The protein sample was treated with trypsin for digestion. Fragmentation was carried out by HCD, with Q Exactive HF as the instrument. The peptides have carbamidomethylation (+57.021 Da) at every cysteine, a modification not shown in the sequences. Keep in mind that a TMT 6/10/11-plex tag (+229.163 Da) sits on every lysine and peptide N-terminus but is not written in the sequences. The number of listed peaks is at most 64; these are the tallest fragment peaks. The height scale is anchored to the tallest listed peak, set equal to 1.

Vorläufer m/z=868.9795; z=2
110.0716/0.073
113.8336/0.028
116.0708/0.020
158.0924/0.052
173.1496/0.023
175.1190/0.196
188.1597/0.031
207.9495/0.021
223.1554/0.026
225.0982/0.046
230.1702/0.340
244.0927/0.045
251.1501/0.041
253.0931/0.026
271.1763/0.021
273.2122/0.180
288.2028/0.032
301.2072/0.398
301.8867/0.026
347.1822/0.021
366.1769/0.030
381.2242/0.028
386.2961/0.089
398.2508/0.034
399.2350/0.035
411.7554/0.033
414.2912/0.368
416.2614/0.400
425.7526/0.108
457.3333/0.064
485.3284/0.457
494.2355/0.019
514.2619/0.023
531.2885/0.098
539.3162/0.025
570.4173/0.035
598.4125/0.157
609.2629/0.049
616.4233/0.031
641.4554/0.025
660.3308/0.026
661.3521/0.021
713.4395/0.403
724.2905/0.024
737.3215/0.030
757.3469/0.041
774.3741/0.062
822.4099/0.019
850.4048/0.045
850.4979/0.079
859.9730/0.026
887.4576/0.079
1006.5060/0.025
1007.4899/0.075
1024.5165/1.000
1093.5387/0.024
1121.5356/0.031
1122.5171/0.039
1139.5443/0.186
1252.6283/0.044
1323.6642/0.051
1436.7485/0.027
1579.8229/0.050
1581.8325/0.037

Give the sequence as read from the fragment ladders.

The precursor, m/z 868.9795 with charge state 2+, has neutral mass 1735.944 Da.

Here is the y series, read from the C-terminus and starting from water plus a proton (19.018):
y1 175.1190: +156.1012 = R
y2 288.2028: +113.0838 = L/I
y3 416.2614: +128.0586 = Q
y4 531.2885: +115.0271 = D
y5 660.3308: +129.0423 = E
y6 774.3741: +114.0433 = N
y7 887.4576: +113.0835 = L/I
y8 1024.5165: +137.0589 = H
y9 1139.5443: +115.0278 = D
y10 1252.6283: +113.0840 = L/I
y11 1323.6642: +71.0359 = A
y12 1436.7485: +113.0843 = L/I
Delta mass, final y ion to intact peptide (MH+): 300.20 = A with the terminal +229.16

b ladder, read from the N-terminal end, beginning with a proton (1.007):
b1 301.2072: +300.1999 = A with the terminal +229.16
b2 414.2912: +113.0840 = L/I
b3 485.3284: +71.0372 = A
b4 598.4125: +113.0841 = L/I
b5 713.4395: +115.0270 = D
b6 850.4979: +137.0584 = H

The match is ALAIDHLNEDQLR (calculated mass 1735.942 Da). These steps cannot tell L from I.

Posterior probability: 0.99
Identified fragments:
  175.1190 y1+
  288.2028 y2+
  416.2614 y3+
  531.2885 y4+
  660.3308 y5+
  774.3741 y6+
  887.4576 y7+
  1024.5165 y8+
  1139.5443 y9+
  1252.6283 y10+
  1323.6642 y11+
  1436.7485 y12+
  301.2072 b1+
  414.2912 b2+
  485.3284 b3+
  598.4125 b4+
  713.4395 b5+
  850.4979 b6+
  425.7526 b6++
  539.3162 b8++
  661.3521 b10++
  158.0924 y1-NH3+
  271.1763 y2-NH3+
  398.2508 y3-H2O+
  399.2350 y3-NH3+
  514.2619 y4-NH3+
  757.3469 y6-NH3+
  1006.5060 y8-H2O+
  1007.4899 y8-NH3+
  1121.5356 y9-H2O+
  1122.5171 y9-NH3+
  273.2122 a1+
  386.2961 a2+
  457.3333 a3+
  570.4173 a4+
  859.9730 precursor-H2O++
  223.1554 internal HL-CO
  225.0982 internal DH-CO
  244.0927 internal NE
  251.1501 internal HL
  253.0931 internal DH
  366.1769 internal IDH
  494.2355 internal HLNE
  110.0716 Imm-H
  230.1702 cleaved tag